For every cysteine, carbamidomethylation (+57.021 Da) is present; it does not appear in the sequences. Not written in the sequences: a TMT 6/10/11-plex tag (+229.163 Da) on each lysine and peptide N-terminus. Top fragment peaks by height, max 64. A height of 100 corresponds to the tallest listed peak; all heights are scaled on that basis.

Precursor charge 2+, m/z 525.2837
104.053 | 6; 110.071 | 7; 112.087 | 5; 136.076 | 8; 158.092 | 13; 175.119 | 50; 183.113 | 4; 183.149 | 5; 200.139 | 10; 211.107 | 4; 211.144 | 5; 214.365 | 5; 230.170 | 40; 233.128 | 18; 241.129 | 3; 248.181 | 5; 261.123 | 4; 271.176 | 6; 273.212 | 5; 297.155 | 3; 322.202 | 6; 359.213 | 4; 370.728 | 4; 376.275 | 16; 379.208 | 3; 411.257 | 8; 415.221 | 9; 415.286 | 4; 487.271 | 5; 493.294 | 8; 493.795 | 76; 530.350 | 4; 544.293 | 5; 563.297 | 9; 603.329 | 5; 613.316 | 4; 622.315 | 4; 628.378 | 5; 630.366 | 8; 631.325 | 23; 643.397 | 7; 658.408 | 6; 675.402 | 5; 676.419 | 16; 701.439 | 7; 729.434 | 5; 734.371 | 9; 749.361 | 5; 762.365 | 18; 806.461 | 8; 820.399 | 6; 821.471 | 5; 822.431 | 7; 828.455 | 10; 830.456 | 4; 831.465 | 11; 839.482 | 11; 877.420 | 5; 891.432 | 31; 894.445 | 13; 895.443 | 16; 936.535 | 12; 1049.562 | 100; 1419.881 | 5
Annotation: y1 +R (175.119) | y5 (563.297) | y7 +GE (749.361) | b3 +AGE (487.271) | b4 +G (544.293) | b5 +S (631.325) | b6 +M (762.365) | y1-NH3 (158.092) | y2-NH3 (271.176) | b5-H2O (613.316) | a1 (273.212) | a5 (603.329) | a6 (734.371) | p (1049.562) | Imm-M (104.053) | Imm-R-NH3 (112.087) | whole tag (230.170)
Match: AGEGSMLR 99%
Chemical formula: C40[13C]4H77N12[15N]O14S | Calculated monoisotopic mass: 1048.5538 Da | Precursor mass error: -0.9 ppm | Explained intensity: 42% | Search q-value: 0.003 | Protein match: Inositol 1,4,5-trisphosphate-gated calcium channel ITPR2 (ITPR2, Q14571) | Organism: Homo sapiens | Measured neutral mass: 1048.553 Da

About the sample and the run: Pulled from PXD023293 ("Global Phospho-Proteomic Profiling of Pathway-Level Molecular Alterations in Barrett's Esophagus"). The analysed material came from Homo sapiens. Sample conditions: material: esophageal biopsy; multiplexed: Barrett's esophagus, paired adjacent normal and non-Barrett's control biopsies. Digested with trypsin. Instrument: Q Exactive HF-X. Fragment peaks have been charge-reduced to 1+ wherever their charge could be determined.